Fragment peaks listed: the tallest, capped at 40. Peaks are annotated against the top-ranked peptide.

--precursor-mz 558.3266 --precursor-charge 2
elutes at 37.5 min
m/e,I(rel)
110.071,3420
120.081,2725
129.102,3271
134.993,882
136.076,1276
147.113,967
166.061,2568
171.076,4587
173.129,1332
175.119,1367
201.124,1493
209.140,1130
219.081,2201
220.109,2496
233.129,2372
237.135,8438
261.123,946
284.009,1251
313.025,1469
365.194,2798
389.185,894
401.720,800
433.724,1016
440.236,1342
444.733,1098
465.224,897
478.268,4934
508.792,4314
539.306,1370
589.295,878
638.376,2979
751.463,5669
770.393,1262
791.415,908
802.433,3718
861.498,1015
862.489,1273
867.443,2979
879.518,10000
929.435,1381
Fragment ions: y1 +R at 175.119; y4 +HAG at 440.236; y5 +V at 539.306; y6 +V at 638.376; y7 +L at 751.463; y8 +Q at 879.518; y9(2+) +H at 508.792; b2 +VH at 237.135; b3 +Q at 365.194; y8-17 at 862.489; a2 at 209.140; Imm-H at 110.071
Best match: VHQLVVHAGR
ID confidence: almost certain
Elemental formula: C49H82N18O12
Error: +2.4 ppm
Protein: Zinc finger protein 574 (ZNF574, Q6ZN55)
Organism: Homo sapiens

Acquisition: The material is from Homo sapiens. Which fragmentation method? HCD.